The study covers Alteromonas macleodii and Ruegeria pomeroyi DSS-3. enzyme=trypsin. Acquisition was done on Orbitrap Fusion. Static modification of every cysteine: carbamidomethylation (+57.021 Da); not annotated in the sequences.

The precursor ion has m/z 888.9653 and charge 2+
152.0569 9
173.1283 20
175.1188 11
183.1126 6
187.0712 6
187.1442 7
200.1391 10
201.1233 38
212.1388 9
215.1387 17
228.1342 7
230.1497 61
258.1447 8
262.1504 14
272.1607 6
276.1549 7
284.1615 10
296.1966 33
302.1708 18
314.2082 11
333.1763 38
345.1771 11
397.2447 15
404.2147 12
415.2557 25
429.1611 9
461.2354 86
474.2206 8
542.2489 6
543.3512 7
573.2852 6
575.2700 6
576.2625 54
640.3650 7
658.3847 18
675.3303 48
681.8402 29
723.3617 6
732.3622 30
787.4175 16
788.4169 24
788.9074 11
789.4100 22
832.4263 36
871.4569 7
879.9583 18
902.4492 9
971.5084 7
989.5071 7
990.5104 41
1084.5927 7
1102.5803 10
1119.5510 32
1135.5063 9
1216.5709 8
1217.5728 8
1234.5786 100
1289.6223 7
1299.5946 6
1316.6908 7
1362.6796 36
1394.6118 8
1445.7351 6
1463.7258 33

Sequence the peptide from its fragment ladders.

The 2+ precursor at m/z 888.9653 corresponds to a neutral mass of 1775.916 Da.

The y series goes from the C-terminus, and its starting value is water plus a proton (19.018):
y2 276.1549: +257.1371 = a gap, perhaps E + K, or R + T
y3 333.1763: +57.0214 = G
y4 404.2147: +71.0384 = A
y5 461.2354: +57.0207 = G
y6 576.2625: +115.0271 = D
y7 675.3303: +99.0678 = V
y8 788.4169: +113.0866 = L/I
y10 990.5104: +202.0935 = a gap, perhaps A + M, or T + T
y11 1119.5510: +129.0406 = E
y12 1234.5786: +115.0276 = D
y13 1362.6796: +128.1010 = K
y14 1463.7258: +101.0462 = T
Delta (MH+ - last y): 313.20 = residues left unassigned

b-ion ladder, read starting at the N-terminus, from a single proton (1.007):
b2 201.1233: +200.1160 = a gap, perhaps L/I + S, or T + V
b3 314.2082: +113.0849 = L/I
b4 415.2557: +101.0475 = T
b5 543.3512: +128.0955 = K
b6 658.3847: +115.0335 = D
b7 787.4175: +129.0328 = E
b9 989.5071: +202.0896 = a gap, perhaps A + M, or T + T
b(n) 1316.6908: +327.1837 = residues left unassigned

These singly charged ions give only part of the sequence: (200.1160 Da)LTKDE(202.0896 Da)LVDGAG(257.1371 Da). Leu and Ile weigh the same, so both are written L.

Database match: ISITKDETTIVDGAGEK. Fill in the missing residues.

Gap 200.1160 -> IS (200.116)
Gap 202.0896 -> TT (202.095)
Gap 257.1371 -> EK (257.138)
Peptide mass: 1775.915 Da (calculated).

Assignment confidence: secure
Fragment annotation:
173.1283  a2
183.1126  b2-H2O
187.0712  internal-GE
187.1442  internal-IT-CO
201.1233  b2
212.1388  internal-TK-H2O
215.1387  internal-IT
230.1497  internal-TK
258.1447  y2-H2O
276.1549  y2
284.1615  internal-SIT-H2O
296.1966  b3-H2O
302.1708  internal-SIT
314.2082  b3
333.1763  y3
345.1771  internal-TKD
397.2447  b4-H2O
404.2147  y4
415.2557  b4
461.2354  y5
474.2206  internal-TKDE
543.3512  b5
576.2625  y6
640.3650  b6-H2O
658.3847  b6
675.3303  y7
681.8402  y13^2
723.3617  y14-H2O^2
732.3622  y14^2
787.4175  b7
788.4169  y8
788.9074  y15^2
832.4263  y16^2
879.9583  precursor-H2O^2
971.5084  b9-H2O
989.5071  b9
990.5104  y10
1084.5927  b10-H2O
1119.5510  y11
1216.5709  y12-H2O
1217.5728  y12-H2O iso1
1234.5786  y12
1316.6908  b12
1362.6796  y13
1463.7258  y14